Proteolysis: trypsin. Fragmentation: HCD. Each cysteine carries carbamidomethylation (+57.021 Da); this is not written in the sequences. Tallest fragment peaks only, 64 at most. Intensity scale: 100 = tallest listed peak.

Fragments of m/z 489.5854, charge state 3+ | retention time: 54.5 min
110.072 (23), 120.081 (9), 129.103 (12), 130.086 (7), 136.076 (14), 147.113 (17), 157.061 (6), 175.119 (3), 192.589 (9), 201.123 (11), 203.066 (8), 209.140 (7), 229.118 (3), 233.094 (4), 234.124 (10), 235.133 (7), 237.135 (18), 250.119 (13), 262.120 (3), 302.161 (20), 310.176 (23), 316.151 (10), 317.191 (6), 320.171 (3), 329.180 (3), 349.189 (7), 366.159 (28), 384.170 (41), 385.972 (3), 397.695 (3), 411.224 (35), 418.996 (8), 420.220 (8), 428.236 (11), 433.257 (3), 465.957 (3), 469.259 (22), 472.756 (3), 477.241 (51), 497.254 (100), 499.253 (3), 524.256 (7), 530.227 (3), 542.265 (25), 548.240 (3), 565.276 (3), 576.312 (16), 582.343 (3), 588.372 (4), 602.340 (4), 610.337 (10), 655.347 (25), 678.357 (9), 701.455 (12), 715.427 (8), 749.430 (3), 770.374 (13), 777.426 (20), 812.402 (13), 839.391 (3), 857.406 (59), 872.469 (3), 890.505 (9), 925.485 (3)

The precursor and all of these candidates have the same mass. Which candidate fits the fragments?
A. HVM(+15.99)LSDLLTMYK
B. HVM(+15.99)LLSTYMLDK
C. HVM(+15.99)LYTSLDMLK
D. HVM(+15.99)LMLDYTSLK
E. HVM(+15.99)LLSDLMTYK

The answer is E. Per candidate, the matched b and y ions number 10 for A, 9 for B, 6 for C, 5 for D and 15 for E.

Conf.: near certain
Fragment ions: 110.072 [H immonium]; 129.103 [y1-H2O]; 130.086 [y1-NH3]; 136.076 [Y immonium]; 147.113 [y1]; 192.589 [b3 2+]; 201.123 [int(LS)]; 203.066 [int(SD)]; 209.140 [a2]; 229.118 [int(DL)]; 233.094 [int(MT)]; 237.135 [b2]; 310.176 [y2]; 316.151 [int(LSD)]; 320.171 [b3-CH4SO]; 349.189 [b6 2+]; 366.159 [b3-H2O]; 384.170 [b3]; 397.695 [b7-H2O 2+]; 411.224 [y3]; 433.257 [b4-CH4SO]; 469.259 [a4]; 477.241 [y8-NH3 2+]; 497.254 [b4]; 524.256 [y4-H2O]; 542.265 [y4]; 582.343 [a5]; 610.337 [b5]; 655.347 [y5]; 770.374 [y6]; 812.402 [b7]; 839.391 [y7-H2O]; 857.406 [y7]; 925.485 [b8]